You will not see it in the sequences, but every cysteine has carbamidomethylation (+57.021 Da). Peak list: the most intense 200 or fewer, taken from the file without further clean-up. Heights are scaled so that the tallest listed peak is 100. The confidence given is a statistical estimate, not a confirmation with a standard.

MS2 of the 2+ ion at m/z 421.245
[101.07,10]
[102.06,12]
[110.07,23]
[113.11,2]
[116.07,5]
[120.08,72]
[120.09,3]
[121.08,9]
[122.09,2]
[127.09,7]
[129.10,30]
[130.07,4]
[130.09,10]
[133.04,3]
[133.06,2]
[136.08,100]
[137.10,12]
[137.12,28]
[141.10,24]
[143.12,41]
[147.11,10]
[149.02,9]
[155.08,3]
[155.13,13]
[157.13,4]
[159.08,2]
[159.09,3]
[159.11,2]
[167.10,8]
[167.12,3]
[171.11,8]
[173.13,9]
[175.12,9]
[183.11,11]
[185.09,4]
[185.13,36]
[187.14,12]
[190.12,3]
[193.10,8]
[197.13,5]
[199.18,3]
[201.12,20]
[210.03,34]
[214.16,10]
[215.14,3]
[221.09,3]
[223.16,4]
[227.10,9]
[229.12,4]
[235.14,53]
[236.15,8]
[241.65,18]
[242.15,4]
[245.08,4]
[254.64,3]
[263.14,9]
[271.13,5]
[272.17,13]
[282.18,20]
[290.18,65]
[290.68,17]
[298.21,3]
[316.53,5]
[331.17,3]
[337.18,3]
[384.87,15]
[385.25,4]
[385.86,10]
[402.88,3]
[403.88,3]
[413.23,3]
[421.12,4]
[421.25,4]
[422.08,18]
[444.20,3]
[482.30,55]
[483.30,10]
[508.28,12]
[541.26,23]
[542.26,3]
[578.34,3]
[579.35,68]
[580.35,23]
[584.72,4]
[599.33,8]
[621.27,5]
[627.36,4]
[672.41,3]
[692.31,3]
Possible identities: {"YVPPSLR(+10.01)": "very high"}
Modifications: a heavy SILAC label on R7 | Chemical formula: C33[13C]6H62N6[15N]4O10 | Matched intensity: 41% | Cleavages seen: 5 of 6 | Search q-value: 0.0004 | Precursor neutral mass: 840.475 Da | Order not shown by the fragments: Y1-V2
Ion assignments:
136.08	imm(Y)
167.12	y1-H2O
185.13	y1
235.14	a2
236.15	a2+i
241.65	y4^2
242.15	y4^2+i
263.14	b2
290.18	y5^2
290.68	y5^2+i
298.21	y2
385.25	y3
421.25	precursor^2
482.30	y4
483.30	y4+i
579.35	y5
580.35	y5+i

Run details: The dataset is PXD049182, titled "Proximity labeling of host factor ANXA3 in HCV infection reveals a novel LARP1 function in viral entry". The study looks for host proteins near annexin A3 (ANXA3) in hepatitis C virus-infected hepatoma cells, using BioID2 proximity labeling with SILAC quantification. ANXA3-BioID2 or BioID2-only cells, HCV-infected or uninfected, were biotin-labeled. Sample conditions: organism: Homo sapiens; hepatitis C virus; strain: Huh7.5; material: cell lysate streptavidin pull-down; extract: biotinylated proteins, streptavidin enrichment, in-gel trypsin digest. The peptides come from proteins digested with trypsin. Instrument: Q Exactive (fragmentation by HCD).